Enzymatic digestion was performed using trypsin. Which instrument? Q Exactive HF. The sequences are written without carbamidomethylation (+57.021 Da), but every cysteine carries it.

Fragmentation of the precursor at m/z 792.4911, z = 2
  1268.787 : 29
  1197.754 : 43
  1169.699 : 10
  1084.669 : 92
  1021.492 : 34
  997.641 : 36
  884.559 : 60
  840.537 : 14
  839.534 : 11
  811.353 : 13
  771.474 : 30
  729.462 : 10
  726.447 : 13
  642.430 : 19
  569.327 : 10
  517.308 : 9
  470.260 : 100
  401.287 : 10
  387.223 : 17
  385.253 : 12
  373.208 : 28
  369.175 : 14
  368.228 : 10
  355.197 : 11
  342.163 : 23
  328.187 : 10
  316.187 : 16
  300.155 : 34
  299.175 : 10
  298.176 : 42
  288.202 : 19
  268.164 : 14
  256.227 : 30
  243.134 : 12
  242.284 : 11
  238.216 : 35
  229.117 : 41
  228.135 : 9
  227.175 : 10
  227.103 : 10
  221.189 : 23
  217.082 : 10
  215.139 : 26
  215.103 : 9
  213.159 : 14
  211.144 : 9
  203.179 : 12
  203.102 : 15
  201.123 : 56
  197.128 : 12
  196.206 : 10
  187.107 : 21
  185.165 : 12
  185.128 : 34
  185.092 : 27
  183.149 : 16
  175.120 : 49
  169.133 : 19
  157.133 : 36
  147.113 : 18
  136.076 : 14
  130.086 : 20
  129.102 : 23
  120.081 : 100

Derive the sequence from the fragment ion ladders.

The precursor has m/z 792.4911 and charge 2+, which gives a neutral mass of 1582.968 Da.

y series, reading in from the C-terminus, initial value water plus a proton (19.018):
y1 175.120: +156.102 = R
y2 288.202: +113.082 = L/I
y3 401.287: +113.085 = L/I
y5 642.430: +241.143 = possibly L/I + Q
y6 771.474: +129.044 = E
y7 884.559: +113.085 = L/I
y8 997.641: +113.082 = L/I
y9 1084.669: +87.028 = S
y10 1197.754: +113.085 = L/I
y11 1268.787: +71.033 = A
From the final y ion to the whole peptide (MH+): 315.19 = a gap of unknown composition

Beginning at a proton (1.007), read the b ions from the N-terminus:
b2 203.102: +202.095 = possibly A + M, or T + T
b3 316.187: +113.085 = L/I
b4 387.223: +71.036 = A

So far the sequence reads <202.095>LALSLLE<241.143>LLR, with masses in place of the unread parts. Any L could be I.

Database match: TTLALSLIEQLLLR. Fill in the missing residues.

TT weighs 202.095, for the gap of 202.095.
QL weighs 241.143, for the gap of 241.143.
Peptide mass: 1582.966 Da (calculated).

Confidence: 99%
Fragment assignments:
m/z 175.120: y1
m/z 185.092: b2-H2O
m/z 203.102: b2
m/z 288.202: y2
m/z 298.176: b3-H2O
m/z 316.187: b3
m/z 387.223: b4
m/z 401.287: y3
m/z 569.327: b6-H2O
m/z 642.430: y5
m/z 771.474: y6
m/z 884.559: y7
m/z 997.641: y8
m/z 1084.669: y9
m/z 1197.754: y10
m/z 1268.787: y11